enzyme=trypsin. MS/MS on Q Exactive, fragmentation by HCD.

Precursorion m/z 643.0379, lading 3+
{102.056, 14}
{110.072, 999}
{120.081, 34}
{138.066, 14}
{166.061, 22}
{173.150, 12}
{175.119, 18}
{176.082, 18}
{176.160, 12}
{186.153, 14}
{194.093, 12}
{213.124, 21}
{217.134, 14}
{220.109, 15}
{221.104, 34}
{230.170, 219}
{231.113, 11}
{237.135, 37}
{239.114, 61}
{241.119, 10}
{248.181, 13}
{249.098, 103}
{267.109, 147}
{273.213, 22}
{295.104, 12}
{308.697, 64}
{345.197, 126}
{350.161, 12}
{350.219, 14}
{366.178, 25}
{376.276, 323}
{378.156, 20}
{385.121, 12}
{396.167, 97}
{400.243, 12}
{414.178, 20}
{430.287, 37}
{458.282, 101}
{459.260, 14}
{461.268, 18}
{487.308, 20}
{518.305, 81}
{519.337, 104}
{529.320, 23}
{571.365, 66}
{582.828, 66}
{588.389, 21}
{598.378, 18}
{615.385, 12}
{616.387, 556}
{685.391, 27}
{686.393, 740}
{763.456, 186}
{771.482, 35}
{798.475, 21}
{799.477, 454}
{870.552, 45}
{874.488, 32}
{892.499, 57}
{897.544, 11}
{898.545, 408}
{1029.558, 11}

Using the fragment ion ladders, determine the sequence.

The 3+ precursor at m/z 643.0379 corresponds to a neutral mass of 1926.092 Da.

y series, C-terminal residue first, counted from water plus a proton (19.018):
y1 376.276: +357.258 = K(+229.16)
y2 519.337: +143.061 = E(+14.02)
y3 616.387: +97.050 = P
y4 763.456: +147.069 = F
y5 892.499: +129.043 = E
y6 1029.558: +137.059 = H
Taking the last y ion from MH+ leaves 897.54 = a gap, not read here

b ions read from the N-terminal end; the starting point is a proton (1.007):
b1 345.197: +344.190 = D with the terminal +229.16
b2 458.282: +113.085 = L/I
b3 571.365: +113.083 = L/I
b4 686.393: +115.028 = D
b5 799.477: +113.084 = L/I
b6 898.545: +99.068 = V

Spectrum assigned to (tmt)-DILDLVHEFPE(me)K(tmt) (calc. 1926.087 Da). Telling L from I takes more than these masses.

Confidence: probable, 90%
Explained peaks: immonium E 102.056 | immonium H 110.072 | immonium F 120.081 | int. PE(me)-28 213.124 | intact tag 230.170 | int. VH 237.135 | int. HE-28 239.114 | int. PE(me) 241.119 | int. HE-18 249.098 | int. HE 267.109 | y3^2 308.697 | b1 345.197 | int. LVH 350.219 | int. VHE 366.178 | y1 376.276 | int. HEF-18 396.167 | int. HEF 414.178 | a2 430.287 | b2 458.282 | b7^2 518.305 | y2 519.337 | b3 571.365 | b8^2 582.828 | y3-18 598.378 | y3 616.387 | b4 686.393 | y4 763.456 | a5 771.482 | b5 799.477 | a6 870.552 | y5-18 874.488 | y5 892.499 | b6 898.545 | y6 1029.558